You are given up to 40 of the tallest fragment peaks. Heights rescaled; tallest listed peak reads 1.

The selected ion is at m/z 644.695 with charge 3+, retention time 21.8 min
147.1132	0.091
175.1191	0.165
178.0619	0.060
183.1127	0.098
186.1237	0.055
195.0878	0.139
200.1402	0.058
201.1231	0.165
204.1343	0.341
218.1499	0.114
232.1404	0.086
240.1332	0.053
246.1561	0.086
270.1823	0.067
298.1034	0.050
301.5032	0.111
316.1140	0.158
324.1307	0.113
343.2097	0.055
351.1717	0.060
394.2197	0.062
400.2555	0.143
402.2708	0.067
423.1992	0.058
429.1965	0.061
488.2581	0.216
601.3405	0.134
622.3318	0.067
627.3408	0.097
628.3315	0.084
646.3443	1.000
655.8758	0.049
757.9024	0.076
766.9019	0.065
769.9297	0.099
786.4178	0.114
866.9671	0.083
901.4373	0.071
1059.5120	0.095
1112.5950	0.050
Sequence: AKGHEVVVTREPGATPVGK (0.90)
Elemental formula: C84H142N26O26; Bonds covered: 7 of 18; Protein match: Thymidylate kinase (tmk, A0ABY6IA16); Precursor neutral mass: 1931.063 Da
Annotation: 147.11 = y_1 | 183.11 = b_2-NH3 | 186.12 = y_2-H2O | 200.14 = b_2 | 204.13 = y_2 | 240.13 = b_3-NH3 | 324.13 = int GHE | 394.22 = b_4 | 400.26 = y_4 | 423.20 = int GHEV | 622.33 = b_6 | 655.88 = y_13++ | 757.90 = b_15-H2O++ | 769.93 = y_15++ | 866.97 = y_17++ | 1112.60 = y_11

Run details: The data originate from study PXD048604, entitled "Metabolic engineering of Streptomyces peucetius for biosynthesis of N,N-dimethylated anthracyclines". The sample was taken from Streptomyces peucetius subsp. caesius. The sample was digested using trypsin. How were the spectra acquired? On Q Exactive HF, using HCD.